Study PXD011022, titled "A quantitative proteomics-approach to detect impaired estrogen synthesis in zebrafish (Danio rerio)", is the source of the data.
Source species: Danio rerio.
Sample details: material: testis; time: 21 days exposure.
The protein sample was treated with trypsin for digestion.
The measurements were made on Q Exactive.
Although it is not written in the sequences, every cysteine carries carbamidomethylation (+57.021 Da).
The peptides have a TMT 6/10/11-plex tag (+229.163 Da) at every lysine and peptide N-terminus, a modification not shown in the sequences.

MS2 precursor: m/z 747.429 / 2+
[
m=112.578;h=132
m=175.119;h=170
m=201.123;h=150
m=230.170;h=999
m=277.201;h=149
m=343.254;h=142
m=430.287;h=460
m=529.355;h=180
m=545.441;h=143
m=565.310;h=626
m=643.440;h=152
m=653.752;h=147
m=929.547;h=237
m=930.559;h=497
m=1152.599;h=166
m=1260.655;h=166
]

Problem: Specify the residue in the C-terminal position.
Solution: Arginine, i.e. R.

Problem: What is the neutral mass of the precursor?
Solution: It comes to 1492.843 Da, via (m/z − 1.00728) × 2.

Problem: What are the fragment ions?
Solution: 230.170 (cleaved tag), 565.310 (y4), 430.287 (b2), 929.547 (b7), 529.355 (b3), 175.119 (y1), 343.254 (b1)

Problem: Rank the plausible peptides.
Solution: LSVIATDINYR
Conf.: very strong